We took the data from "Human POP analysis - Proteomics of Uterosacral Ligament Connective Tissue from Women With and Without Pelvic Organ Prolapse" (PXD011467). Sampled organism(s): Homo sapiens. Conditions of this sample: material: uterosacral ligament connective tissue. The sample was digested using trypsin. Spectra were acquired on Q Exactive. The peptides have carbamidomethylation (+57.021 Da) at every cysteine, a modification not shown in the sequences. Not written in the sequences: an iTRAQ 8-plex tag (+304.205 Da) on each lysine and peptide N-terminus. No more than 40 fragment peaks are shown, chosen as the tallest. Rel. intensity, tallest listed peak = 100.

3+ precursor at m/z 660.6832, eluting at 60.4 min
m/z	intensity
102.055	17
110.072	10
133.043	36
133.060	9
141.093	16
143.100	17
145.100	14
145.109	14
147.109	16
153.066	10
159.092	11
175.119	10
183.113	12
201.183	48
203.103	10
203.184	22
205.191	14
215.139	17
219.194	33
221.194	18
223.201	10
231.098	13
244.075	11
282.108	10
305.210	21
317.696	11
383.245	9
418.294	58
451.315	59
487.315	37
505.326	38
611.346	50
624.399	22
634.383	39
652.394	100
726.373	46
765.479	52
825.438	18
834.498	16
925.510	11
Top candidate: LSFICTEVDCK
Certainty: 99%
Also possible: none
Molecular formula: C72[13C]14H142N20[15N]2O26S2 | Theoretical neutral mass: 1979.0317 Da | Bonds covered: 9 of 10 | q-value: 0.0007 | Protein: Fermitin family homolog 2 (FERMT2, Q96AC1) | Organism: Homo sapiens
Fragment assignments: 102.055 -> E immonium, 133.043 -> C(cam) immonium, 203.103 -> int(TE-CO), 231.098 -> int(TE), 305.210 -> whole tag, 418.294 -> b1, 451.315 -> y1, 487.315 -> b2-H2O, 505.326 -> b2, 611.346 -> y2, 624.399 -> a3, 634.383 -> b3-H2O, 652.394 -> b3, 726.373 -> y3, 765.479 -> b4, 825.438 -> y4, 925.510 -> b5